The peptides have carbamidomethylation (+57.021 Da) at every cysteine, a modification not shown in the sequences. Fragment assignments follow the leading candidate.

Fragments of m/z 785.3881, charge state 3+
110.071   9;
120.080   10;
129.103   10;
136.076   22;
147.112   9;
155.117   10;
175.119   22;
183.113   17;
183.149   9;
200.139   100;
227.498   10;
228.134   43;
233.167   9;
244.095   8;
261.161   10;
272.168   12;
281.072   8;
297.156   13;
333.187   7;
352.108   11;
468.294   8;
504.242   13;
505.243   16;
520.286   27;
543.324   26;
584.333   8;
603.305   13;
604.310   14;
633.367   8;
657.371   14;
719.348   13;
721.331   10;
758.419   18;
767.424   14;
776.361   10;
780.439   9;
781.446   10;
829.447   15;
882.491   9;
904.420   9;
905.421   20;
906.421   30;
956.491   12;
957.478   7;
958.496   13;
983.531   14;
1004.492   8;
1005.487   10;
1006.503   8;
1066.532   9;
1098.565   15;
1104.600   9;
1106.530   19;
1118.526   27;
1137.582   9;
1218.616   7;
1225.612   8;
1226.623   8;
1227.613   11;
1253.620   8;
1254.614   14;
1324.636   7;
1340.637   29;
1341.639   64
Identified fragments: {"y1": 175.119, "y3": 333.187, "y5": 543.324, "y5^2": 272.168, "y6": 657.371, "y7": 758.419, "y8": 829.447, "y9": 958.496, "y10": 1118.526, "b10-18": 956.491, "b10-17": 957.478, "b12-18": 1218.616, "immonium Y": 136.076}
Match: GPINYSLAGTYVCEATNPIGTR
Posterior probability: 90%
Calculated monoisotopic mass: 2353.1372 Da; Matched intensity: 21%; Cleavages seen: 8 of 21

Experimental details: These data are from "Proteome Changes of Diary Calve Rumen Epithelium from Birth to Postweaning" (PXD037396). Species of origin: Bos taurus. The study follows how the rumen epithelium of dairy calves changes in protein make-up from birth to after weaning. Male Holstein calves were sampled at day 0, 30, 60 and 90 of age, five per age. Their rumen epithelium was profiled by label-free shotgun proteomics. Sample conditions: strain: Holstein; material: rumen epithelium. Enzyme used for proteolysis: trypsin. How were the spectra acquired? On Q Exactive HF, using HCD.